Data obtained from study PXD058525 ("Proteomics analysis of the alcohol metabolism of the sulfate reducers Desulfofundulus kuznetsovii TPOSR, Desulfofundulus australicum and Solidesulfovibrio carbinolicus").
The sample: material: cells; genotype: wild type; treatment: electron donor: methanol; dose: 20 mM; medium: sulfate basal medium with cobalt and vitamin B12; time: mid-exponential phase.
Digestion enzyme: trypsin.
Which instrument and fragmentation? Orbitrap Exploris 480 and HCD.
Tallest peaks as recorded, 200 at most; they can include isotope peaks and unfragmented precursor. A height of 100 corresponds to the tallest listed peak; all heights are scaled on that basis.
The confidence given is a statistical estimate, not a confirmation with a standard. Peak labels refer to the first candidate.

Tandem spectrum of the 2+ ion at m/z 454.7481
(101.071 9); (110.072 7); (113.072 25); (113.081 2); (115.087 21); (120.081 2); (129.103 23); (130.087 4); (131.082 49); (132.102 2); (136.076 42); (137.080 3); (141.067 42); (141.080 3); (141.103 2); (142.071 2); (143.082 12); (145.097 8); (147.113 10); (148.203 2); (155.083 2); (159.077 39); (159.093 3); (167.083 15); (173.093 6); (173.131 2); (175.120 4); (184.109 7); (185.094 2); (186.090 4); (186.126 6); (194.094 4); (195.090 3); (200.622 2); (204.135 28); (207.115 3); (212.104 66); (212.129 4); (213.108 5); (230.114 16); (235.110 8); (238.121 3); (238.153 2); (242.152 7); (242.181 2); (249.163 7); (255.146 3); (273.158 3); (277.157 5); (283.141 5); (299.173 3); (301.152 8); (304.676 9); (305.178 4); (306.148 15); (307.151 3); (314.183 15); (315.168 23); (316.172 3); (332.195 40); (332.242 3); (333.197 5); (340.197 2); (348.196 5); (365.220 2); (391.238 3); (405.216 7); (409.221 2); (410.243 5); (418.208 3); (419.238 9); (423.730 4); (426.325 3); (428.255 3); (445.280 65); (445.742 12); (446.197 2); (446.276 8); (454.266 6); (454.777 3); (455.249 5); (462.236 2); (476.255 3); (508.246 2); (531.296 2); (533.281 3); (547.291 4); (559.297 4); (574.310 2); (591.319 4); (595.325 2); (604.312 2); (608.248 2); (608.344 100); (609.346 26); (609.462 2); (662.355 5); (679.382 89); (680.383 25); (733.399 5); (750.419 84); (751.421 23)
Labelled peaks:
101.071	imm(Q)
115.087	int(AA-CO)
129.103	y1-H2O
130.087	y1-NH3
131.082	a2
136.076	imm(Y)
137.080	imm(Y) iso1
141.067	b2-H2O
142.071	b2-H2O iso1
143.082	int(AA)
145.097	int(TA-CO)
147.113	y1
155.083	int(TA-H2O)
159.077	b2
173.093	int(TA)
186.090	int(QG)
186.126	y2-H2O
204.135	y2
207.115	int(AY-CO)
212.104	b3-H2O
213.108	b3-H2O iso1
230.114	b3
235.110	int(AY)
242.152	int(LQ)
249.163	int(YL-CO)
273.158	a4
277.157	int(YL)
283.141	b4-H2O
299.173	int(LQG)
301.152	b4
304.676	y5^2
305.178	y5^2 iso1
306.148	int(AAY)
307.151	int(AAY) iso1
314.183	y3-H2O
315.168	y3-NH3
316.172	y3-NH3 iso1
332.195	y3
333.197	y3 iso1
340.197	y6^2
348.196	int(AYL)
405.216	int(YLQ)
428.255	y4-NH3
445.280	y4
445.742	parent-H2O^2
462.236	int(YLQG)
476.255	int(AYLQ)
591.319	y5-NH3
608.344	y5
609.346	y5 iso1
662.355	y6-NH3
679.382	y6
680.383	y6 iso1
733.399	y7-NH3
750.419	y7
751.421	y7 iso1
Match: GTAAYLQGK
Certainty: very strong
Mods: none | Chemical formula: C40H65N11O13 | Explained intensity: 85% | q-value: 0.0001 | Source protein: Carbamoyl phosphate synthase large chain (carB, A0A4P6HKI8) | Measured neutral mass: 907.482 Da | Order taken from the database: G1-T2